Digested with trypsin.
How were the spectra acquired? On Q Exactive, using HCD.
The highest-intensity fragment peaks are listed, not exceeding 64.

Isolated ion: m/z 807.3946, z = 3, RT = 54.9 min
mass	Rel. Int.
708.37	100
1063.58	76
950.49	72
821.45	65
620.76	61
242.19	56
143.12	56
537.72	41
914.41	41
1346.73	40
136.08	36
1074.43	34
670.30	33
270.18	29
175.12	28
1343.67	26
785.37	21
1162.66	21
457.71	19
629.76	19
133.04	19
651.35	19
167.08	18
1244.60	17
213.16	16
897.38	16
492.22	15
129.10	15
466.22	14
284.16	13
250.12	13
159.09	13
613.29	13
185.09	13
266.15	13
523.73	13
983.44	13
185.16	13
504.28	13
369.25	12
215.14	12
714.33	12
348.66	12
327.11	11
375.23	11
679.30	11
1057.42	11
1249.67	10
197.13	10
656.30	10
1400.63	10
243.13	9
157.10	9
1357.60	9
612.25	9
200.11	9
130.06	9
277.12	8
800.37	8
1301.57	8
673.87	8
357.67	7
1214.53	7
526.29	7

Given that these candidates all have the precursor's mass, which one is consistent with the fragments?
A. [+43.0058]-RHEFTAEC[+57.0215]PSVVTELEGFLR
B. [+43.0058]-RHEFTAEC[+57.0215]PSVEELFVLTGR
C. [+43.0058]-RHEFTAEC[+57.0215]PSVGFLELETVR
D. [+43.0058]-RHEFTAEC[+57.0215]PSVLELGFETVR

Answer: D
b and y ions that find a matching peak: 19 for A, 19 for B, 21 for C and 26 for D.

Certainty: 85%
Matched peaks: 175.12 = y1, 375.23 = y3, 504.28 = y4, 651.35 = y5, 708.37 = y6, 821.45 = y7, 950.49 = y8, 1063.58 = y9, 1162.66 = y10, 1249.67 = y11, 1346.73 = y12, 673.87 = y12^2+, 200.11 = b1, 466.22 = b3, 613.29 = b4, 714.33 = b5, 357.67 = b5^2+, 785.37 = b6, 914.41 = b7, 457.71 = b7^2+, 1074.43 = b8, 537.72 = b8^2+, 629.76 = b10^2+, 1357.60 = b11, 679.30 = b11^2+, 800.37 = b13^2+, 348.66 = b5-H2O^2+, 897.38 = b7-NH3, 1057.42 = b8-NH3, 620.76 = b10-H2O^2+, 670.30 = b11-H2O^2+, 157.10 = internal PS-CO, 167.08 = internal PS-H2O, 185.09 = internal PS, 185.16 = internal VL-CO, 213.16 = internal VL, 215.14 = internal LE-CO, 243.13 = internal LE, 266.15 = internal PSV-H2O, 277.12 = internal EF, 284.16 = internal PSV, 526.29 = internal PSVLE, 133.04 = immonium C(cam)